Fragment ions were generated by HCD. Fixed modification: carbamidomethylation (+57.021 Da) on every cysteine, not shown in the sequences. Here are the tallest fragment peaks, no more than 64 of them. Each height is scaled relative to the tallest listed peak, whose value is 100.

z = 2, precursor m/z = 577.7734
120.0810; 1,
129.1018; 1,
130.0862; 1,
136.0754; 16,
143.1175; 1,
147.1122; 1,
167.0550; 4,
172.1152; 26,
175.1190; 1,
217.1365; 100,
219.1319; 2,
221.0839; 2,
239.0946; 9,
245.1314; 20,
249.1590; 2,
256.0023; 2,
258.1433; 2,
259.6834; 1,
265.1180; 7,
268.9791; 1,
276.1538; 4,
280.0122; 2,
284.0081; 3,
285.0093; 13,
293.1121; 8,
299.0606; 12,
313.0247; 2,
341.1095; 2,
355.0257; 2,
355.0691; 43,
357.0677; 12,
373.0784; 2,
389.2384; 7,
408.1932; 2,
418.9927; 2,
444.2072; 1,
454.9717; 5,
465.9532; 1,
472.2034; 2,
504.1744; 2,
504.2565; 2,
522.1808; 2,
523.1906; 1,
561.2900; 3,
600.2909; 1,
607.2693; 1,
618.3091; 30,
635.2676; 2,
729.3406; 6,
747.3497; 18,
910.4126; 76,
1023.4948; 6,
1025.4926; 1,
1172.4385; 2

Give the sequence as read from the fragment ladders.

The precursor appears at m/z 577.7734 with charge 2+; its neutral mass is 1153.532 Da.

y ions: C-terminus first, starting mass water plus a proton (19.018):
y1 147.1122: +128.0944 = K
y2 276.1538: +129.0416 = E
y3 389.2384: +113.0846 = L/I
y5 561.2900: +172.0516 = a gap that could be D + G
y6 618.3091: +57.0191 = G
y7 747.3497: +129.0406 = a gap consistent with E
y8 910.4126: +163.0629 = Y
y9 1023.4948: +113.0822 = L/I
Step from the final y ion to the whole peptide (MH+): 131.04 = M

b series, read from the N-terminus, beginning at a proton (1.007):
b2 245.1314: +244.1241 = a gap that could be F + P, or L/I + M
b3 408.1932: +163.0618 = Y

That gives MLY<129.0406>G<172.0516>LEK; these steps do not settle the rest. Read L as L or I.

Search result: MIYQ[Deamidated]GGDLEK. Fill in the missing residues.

129.0406 Da is Q[Deamidated], whose residues add up to 129.043.
172.0516 Da is GD, whose residues add up to 172.048.
Peptide mass: 1153.533 Da (calculated).

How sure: high, 99%
Fragment annotation: 217.1365 (a2), 910.4126 (y8), 618.3091 (y6), 245.1314 (b2), 747.3497 (y7), 136.0754 (imm(Y)), 293.1121 (YQ[Deamidated] internal), 265.1180 (YQ[Deamidated]-CO internal), 389.2384 (y3), 729.3406 (y7-H2O), 1023.4948 (y9), 276.1538 (y2), 561.2900 (y5), 408.1932 (b3), 258.1433 (y2-H2O), 129.1018 (y1-H2O), 130.0862 (y1-NH3), 600.2909 (y6-H2O), 147.1122 (y1)